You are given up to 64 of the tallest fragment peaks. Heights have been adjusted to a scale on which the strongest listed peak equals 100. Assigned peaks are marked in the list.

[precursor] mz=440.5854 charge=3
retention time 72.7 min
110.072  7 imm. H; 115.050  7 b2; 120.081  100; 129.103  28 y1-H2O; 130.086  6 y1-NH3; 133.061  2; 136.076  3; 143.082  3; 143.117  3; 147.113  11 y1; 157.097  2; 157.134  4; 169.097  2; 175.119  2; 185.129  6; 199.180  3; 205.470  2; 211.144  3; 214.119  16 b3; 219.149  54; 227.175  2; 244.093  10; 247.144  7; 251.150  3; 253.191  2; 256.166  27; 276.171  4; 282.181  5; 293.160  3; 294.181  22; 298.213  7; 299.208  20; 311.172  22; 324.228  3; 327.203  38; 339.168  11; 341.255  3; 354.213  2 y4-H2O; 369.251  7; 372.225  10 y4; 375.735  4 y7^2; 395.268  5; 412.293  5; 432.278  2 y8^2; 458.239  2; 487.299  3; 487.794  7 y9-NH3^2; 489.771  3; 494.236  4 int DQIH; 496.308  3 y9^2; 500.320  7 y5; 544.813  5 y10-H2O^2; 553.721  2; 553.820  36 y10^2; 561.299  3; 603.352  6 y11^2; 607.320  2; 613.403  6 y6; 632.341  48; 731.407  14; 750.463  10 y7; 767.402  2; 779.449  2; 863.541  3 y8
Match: GGVDQIHIKPGAK, probability 99%
Chemical formula: C58H98N18O17 | Precursor mass error: -1.0 ppm | Share of listed intensity explained: 28% | Bond coverage: 9 of 12 | Source protein: rRNA 2'-O-methyltransferase fibrillarin (FBL, P22087) | Cleavage: one end was not made by the enzyme

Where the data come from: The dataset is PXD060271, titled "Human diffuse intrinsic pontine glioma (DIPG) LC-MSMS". Sample: Homo sapiens. Experimental condition: material: cells; extract: anti-Flag immunoprecipitation. Peptides were generated by digestion with trypsin. MS/MS on Q Exactive HF, fragmentation by HCD.